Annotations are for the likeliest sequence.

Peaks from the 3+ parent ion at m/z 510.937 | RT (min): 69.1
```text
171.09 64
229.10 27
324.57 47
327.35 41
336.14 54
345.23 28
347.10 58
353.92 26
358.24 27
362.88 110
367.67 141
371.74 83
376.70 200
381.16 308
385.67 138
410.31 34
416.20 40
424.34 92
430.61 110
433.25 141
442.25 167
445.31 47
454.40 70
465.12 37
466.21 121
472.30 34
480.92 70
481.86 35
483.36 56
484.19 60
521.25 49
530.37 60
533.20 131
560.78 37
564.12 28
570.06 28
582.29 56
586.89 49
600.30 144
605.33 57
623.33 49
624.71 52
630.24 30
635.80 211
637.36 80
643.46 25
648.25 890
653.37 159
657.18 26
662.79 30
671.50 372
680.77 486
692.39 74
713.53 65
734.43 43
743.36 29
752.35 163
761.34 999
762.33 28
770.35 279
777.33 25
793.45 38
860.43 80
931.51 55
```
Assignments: 761.34 = y7; 648.25 = y6; 680.77 = y13^2+; 671.50 = b7; 381.16 = y7^2+; 770.35 = b8; 376.70 = b8-H2O^2+; 442.25 = b9^2+; 752.35 = b8-H2O; 653.37 = b7-H2O; 600.30 = b6; 433.25 = b9-H2O^2+; 385.67 = b8^2+; 533.20 = y5; 466.21 = y9^2+; 430.61 = y8^2+; 860.43 = y8; 637.36 = y12^2+; 171.09 = b2; 530.37 = y10^2+; 347.10 = y3; 582.29 = b6-H2O; 931.51 = y9; 336.14 = b7^2+; 586.89 = y11^2+; 472.30 = b5; 630.24 = y6-H2O; 743.36 = y7-H2O; 762.33 = y7 iso1
Peptide: GLSTLQAVLDS[Formyl]AAEK - 0.85; or other - 0.15
Monoisotopic mass: 1529.7937 Da; Cleavages seen: 10 of 14; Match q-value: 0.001; Order not fixed by the main ion series: G1-L2, S11-A12, A13-K15

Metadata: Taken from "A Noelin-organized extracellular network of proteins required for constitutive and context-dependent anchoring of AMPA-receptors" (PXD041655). The study's record names Mus musculus and Rattus norvegicus. Protein cleavage by trypsin. MS/MS fragmentation: CID. Fragments were measured at unit resolution, so match them within 0.5 m/z.